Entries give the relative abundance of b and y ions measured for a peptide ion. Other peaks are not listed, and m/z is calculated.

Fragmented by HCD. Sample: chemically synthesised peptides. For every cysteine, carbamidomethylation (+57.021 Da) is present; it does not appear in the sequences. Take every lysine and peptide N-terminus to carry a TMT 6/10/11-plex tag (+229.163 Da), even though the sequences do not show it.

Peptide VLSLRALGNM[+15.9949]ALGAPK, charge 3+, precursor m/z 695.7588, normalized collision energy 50
{237.17, 5} = y2^2+
{329.24, 46} = b1
{376.28, 34} = y1
{399.77, 10} = b5^2+
{435.29, 1} = b6^2+
{442.32, 33} = b2
{473.33, 100} = y2
{491.83, 1} = b7^2+
{520.34, 5} = b8^2+
{529.35, 47} = b3
{544.37, 8} = y3
{577.37, 14} = b9^2+
{601.39, 19} = y4
{642.44, 18} = b4
{714.47, 6} = y5
{785.51, 4} = y6
{798.54, 6} = b5
{869.58, 1} = b6
{1039.68, 3} = b8
{1153.73, 4} = b9
{1709.99, 1} = b15

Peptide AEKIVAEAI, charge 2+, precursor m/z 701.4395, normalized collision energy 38
{132.10, 4} = y1
{203.14, 5} = y2
{301.21, 6} = b1
{430.25, 8} = b2
{450.80, 38} = b4^2+
{500.33, 59} = b5^2+
{535.85, 48} = b6^2+
{600.37, 100} = b7^2+
{635.89, 38} = b8^2+
{787.51, 3} = b3
{900.59, 3} = b4
{972.63, 2} = y7
{999.66, 3} = b5
{1070.70, 2} = b6
{1101.67, 2} = y8
{1199.74, 1} = b7

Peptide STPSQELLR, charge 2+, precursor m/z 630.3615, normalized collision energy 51
{175.12, 100} = y1
{288.20, 14} = y2
{317.20, 40} = b1
{401.29, 12} = y3
{418.25, 67} = b2
{530.33, 4} = y4
{602.33, 20} = b4
{658.39, 4} = y5
{730.39, 16} = b5
{745.42, 3} = y6
{842.47, 5} = y7
{859.44, 6} = b6

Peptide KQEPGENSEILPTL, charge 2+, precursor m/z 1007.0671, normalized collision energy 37
{233.15, 18} = y2
{330.20, 30} = y3
{443.29, 4} = y4
{587.43, 14} = b1
{621.35, 26} = b7^2+
{664.86, 31} = b8^2+
{715.49, 5} = b2
{729.39, 100} = b9^2+
{772.45, 7} = y7
{785.93, 17} = b10^2+
{842.47, 2} = b11^2+
{844.53, 26} = b3
{998.60, 2} = b5
{1127.65, 3} = b6
{1241.69, 2} = b7
{1328.72, 1} = b8
{1457.76, 5} = b9
{1570.85, 1} = b10

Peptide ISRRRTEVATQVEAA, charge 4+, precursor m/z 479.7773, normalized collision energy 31
{161.09, 23} = y2
{290.13, 1} = y3
{433.60, 1} = b9^3+
{467.28, 4} = b10^3+
{509.97, 100} = b11^3+
{542.99, 39} = b12^3+
{586.01, 77} = b13^3+
{609.68, 7} = b14^3+
{764.45, 18} = b11^2+
{813.98, 2} = b12^2+
{878.51, 1} = b13^2+

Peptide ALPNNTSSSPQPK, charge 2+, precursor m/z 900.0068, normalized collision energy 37
{301.21, 75} = b1
{376.28, 7} = y1
{414.29, 66} = b2
{473.33, 100} = y2
{511.34, 1} = b3
{601.39, 3} = y3
{625.39, 6} = b4
{693.36, 2} = y11^2+
{698.44, 40} = y4
{739.43, 8} = b5
{749.91, 1} = y12^2+
{785.47, 11} = y5
{840.48, 5} = b6
{872.50, 8} = y6
{927.51, 5} = b7
{959.54, 10} = y7
{1014.54, 6} = b8
{1060.58, 5} = y8
{1101.57, 11} = b9
{1174.63, 4} = y9
{1198.63, 1} = b10
{1288.67, 2} = y10
{1326.69, 8} = b11
{1385.72, 20} = y11
{1498.81, 2} = y12

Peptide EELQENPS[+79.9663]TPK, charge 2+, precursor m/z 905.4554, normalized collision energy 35
{359.21, 28} = b1
{376.28, 20} = y1
{473.33, 100} = y2
{488.26, 59} = b2
{574.38, 20} = y3
{601.34, 39} = b3
{729.40, 48} = b4
{858.44, 60} = b5
{972.48, 72} = b6
{1069.54, 5} = b7

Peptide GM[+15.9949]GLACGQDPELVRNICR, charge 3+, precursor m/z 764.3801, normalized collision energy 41
{175.12, 16} = y1
{287.19, 5} = b1
{335.15, 3} = y2
{409.23, 1} = y6^2+
{448.23, 3} = y3
{465.77, 13} = y7^2+
{491.25, 3} = b3
{530.29, 2} = y8^2+
{562.28, 7} = y4
{578.82, 100} = y9^2+
{604.33, 4} = b4
{675.37, 3} = b5
{728.87, 1} = y12^2+
{835.40, 1} = b6
{929.46, 1} = y16^2+
{1135.51, 1} = b9
{1156.63, 2} = y9

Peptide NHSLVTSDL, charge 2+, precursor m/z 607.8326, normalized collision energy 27
{132.10, 5} = y1
{247.13, 18} = y2
{334.16, 8} = y3
{341.20, 37} = b4^2+
{390.73, 48} = b5^2+
{435.21, 22} = y4
{441.26, 38} = b6^2+
{481.27, 5} = b2
{484.77, 15} = b7^2+
{534.28, 10} = y5
{542.29, 100} = b8^2+
{568.30, 11} = b3
{681.39, 28} = b4
{780.46, 51} = b5
{881.50, 9} = b6

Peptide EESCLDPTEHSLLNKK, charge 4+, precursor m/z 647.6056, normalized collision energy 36
{359.21, 5} = b1
{367.27, 2} = y2^2+
{376.28, 7} = y1
{424.29, 11} = y3^2+
{433.28, 17} = y7^3+
{476.30, 3} = y8^3+
{480.83, 18} = y4^2+
{488.26, 8} = b2
{509.98, 6} = y9^3+
{537.38, 26} = y5^2+
{542.33, 55} = y10^3+
{575.29, 11} = b3
{580.67, 3} = y11^3+
{580.89, 70} = y6^2+
{649.42, 46} = y7^2+
{713.94, 19} = y8^2+
{714.32, 3} = b10^2+
{735.32, 27} = b4
{757.84, 3} = b11^2+
{764.47, 13} = y9^2+
{812.99, 27} = y10^2+
{847.58, 3} = y3
{848.40, 10} = b5
{870.51, 5} = y11^2+
{960.66, 3} = y4
{963.43, 100} = b6
{1073.74, 2} = y5
{1160.78, 2} = y6
{1161.53, 3} = b8
{1290.57, 6} = b9

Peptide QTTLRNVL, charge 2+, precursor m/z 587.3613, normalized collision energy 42
{132.10, 10} = y1
{231.17, 14} = y2
{358.23, 55} = b1
{415.26, 71} = b5^2+
{459.28, 40} = b2
{472.28, 47} = b6^2+
{501.31, 12} = y4
{521.81, 9} = b7^2+
{560.32, 100} = b3
{614.40, 10} = y5
{673.41, 48} = b4
{715.45, 11} = y6
{816.49, 31} = y7
{829.51, 3} = b5

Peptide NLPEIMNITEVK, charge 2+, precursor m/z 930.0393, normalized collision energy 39
{344.21, 100} = b1
{376.28, 36} = y1
{457.30, 56} = b2
{475.34, 21} = y2
{554.35, 2} = b3
{604.39, 11} = y3
{683.39, 22} = b4
{705.43, 19} = y4
{796.48, 12} = b5
{818.52, 6} = y5
{927.52, 7} = b6
{932.56, 8} = y6
{1041.56, 8} = b7
{1063.60, 8} = y7
{1154.64, 3} = b8
{1176.69, 4} = y8
{1255.69, 2} = b9
{1305.73, 1} = y9
{1384.73, 4} = b10
{1402.78, 14} = y10
{1483.80, 1} = b11
{1515.87, 2} = y11

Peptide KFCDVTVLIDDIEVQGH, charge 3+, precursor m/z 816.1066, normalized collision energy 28
{156.08, 63} = y1
{213.10, 63} = y2
{294.22, 3} = b1^2+
{341.16, 36} = y3
{367.75, 2} = b2^2+
{440.23, 22} = y4
{447.77, 4} = b3^2+
{505.28, 59} = b4^2+
{554.81, 18} = b5^2+
{569.27, 9} = y5
{587.43, 2} = b1
{605.34, 41} = b6^2+
{654.87, 73} = b7^2+
{682.35, 13} = y6
{711.41, 92} = b8^2+
{767.96, 37} = b9^2+
{797.38, 9} = y7
{825.47, 38} = b10^2+
{882.98, 100} = b11^2+
{912.41, 19} = y8
{939.53, 31} = b12^2+
{1004.05, 72} = b13^2+
{1009.55, 4} = b4
{1025.49, 15} = y9
{1053.58, 26} = b14^2+
{1108.62, 5} = b5
{1117.61, 13} = b15^2+
{1138.57, 12} = y10
{1146.12, 17} = b16^2+
{1209.67, 2} = b6
{1237.64, 2} = y11
{1308.74, 6} = b7
{1338.69, 4} = y12
{1421.82, 2} = b8
{1437.76, 3} = y13

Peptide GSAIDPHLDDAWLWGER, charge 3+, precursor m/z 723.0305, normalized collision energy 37
{175.12, 10} = y1
{287.19, 3} = b1
{361.18, 5} = y3
{374.22, 6} = b2
{445.26, 19} = b3
{454.25, 4} = b7^2+
{547.26, 7} = y4
{558.34, 13} = b4
{625.81, 2} = b10^2+
{660.35, 6} = y5
{661.33, 4} = b11^2+
{673.37, 100} = b5
{699.33, 8} = y11^2+
{747.86, 3} = y12^2+
{770.42, 7} = b6
{846.43, 6} = y6
{917.46, 16} = y7
{1032.49, 10} = y8
{1147.52, 18} = y9
{1260.60, 20} = y10
{1397.66, 2} = y11